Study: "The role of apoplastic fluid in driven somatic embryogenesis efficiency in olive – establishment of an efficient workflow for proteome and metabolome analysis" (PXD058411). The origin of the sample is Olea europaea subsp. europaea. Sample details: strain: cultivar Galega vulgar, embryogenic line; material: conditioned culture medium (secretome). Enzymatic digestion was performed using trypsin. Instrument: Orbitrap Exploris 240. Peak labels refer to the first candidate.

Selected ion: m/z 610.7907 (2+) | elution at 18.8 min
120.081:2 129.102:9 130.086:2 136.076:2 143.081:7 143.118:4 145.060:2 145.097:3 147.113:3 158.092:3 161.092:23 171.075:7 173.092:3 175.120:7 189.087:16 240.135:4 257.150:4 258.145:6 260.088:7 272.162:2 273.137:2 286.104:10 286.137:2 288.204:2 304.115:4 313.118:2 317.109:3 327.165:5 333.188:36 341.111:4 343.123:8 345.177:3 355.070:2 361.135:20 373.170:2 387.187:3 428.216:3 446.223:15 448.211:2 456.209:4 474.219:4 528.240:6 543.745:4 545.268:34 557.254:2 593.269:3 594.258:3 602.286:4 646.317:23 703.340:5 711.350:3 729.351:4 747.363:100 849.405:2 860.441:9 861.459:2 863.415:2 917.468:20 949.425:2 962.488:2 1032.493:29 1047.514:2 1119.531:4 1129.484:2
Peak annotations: 175.120 is y_1 +R | 747.363 is y_7 | 949.425 is y_9 +DS | 1119.531 is y_11 +AV | 173.092 is b_2 +TA | 272.162 is b_3 +V | 387.187 is b_4 +D | 474.219 is b_5 +S | 158.092 is y_1-NH3 | 729.351 is y_7-H2O | 456.209 is b_5-H2O | 145.097 is a_2 | 446.223 is a_5 | 602.286 is prec-NH3²⁺ | 240.135 is internal SAV-H2O | 258.145 is internal SAV | 345.177 is internal SAVS | 373.170 is internal AVDS
Assignment: TAVDSAVSN(deam)EAR (possible)